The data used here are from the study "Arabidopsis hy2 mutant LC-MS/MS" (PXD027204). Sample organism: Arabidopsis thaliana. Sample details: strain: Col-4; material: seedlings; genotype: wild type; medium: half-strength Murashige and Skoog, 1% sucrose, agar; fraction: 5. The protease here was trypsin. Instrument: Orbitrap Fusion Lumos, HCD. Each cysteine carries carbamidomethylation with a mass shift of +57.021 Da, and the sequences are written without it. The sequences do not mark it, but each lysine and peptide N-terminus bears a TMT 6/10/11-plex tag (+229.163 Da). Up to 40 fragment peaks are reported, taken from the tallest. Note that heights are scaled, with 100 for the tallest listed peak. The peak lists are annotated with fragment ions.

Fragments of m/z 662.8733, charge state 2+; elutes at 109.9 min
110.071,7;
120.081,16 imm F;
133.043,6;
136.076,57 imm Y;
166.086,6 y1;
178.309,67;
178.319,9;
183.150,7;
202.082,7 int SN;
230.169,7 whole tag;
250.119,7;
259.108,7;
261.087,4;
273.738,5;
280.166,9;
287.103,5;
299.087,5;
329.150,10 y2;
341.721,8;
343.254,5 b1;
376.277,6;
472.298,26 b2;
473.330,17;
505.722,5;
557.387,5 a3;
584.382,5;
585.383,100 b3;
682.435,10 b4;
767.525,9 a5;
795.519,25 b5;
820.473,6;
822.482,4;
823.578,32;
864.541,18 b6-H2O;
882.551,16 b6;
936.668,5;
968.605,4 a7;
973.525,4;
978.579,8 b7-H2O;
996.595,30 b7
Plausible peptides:
  LELPLSNYF (99%)
Monoisotopic mass: 1323.7277 Da
Precursor error: +3.2 ppm
Share of listed intensity explained: 61%
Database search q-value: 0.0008
Residues whose order the peaks leave open: none